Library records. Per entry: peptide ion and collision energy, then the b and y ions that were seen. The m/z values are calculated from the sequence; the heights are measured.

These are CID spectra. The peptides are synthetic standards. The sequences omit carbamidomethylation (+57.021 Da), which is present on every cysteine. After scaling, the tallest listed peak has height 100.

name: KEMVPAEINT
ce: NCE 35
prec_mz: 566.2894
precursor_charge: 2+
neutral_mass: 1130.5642
Mz: [234.11,258.14,293.16,347.19,389.19,393.20,449.74,476.24,488.25,506.76,547.27,585.31,644.33,656.34,743.39,785.39,898.47,1003.48,1012.51]
y: [5,4,2,5,5,9,9,4,100,36,9,4,84,7,5,29,21,4,7]
annotation: ["y_2","b_2","b_5 2+","y_3","b_3","b_7 2+","b_8 2+","y_4","b_4","b_9 2+","y_5","b_5","y_6","b_6","y_7","b_7","b_8","y_9","b_9"]

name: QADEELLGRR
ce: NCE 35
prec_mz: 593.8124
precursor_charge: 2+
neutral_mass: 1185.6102
Mz: [372.23,436.75,494.26,614.41,1012.51]
y: [17,100,17,8,8]
annotation: ["y_6 2+","y_7 2+","y_8 2+","y_5","b_9"]

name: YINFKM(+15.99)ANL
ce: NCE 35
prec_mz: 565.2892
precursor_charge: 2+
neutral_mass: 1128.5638
Mz: [246.14,277.15,317.18,370.19,391.20,427.22,442.72,464.22,483.76,499.74,538.27,592.31,666.36,739.38,813.40,853.42,884.43,966.51,998.48]
y: [5,28,1,2,15,10,2,9,4,38,14,21,2,20,4,100,15,3,6]
annotation: ["y_2","b_2","y_3","y_6 2+","b_3","y_7 2+","b_7 2+","y_4","y_8 2+","b_8 2+","b_4","y_5","b_5","y_6","b_6","y_7","b_7","y_8","b_8"]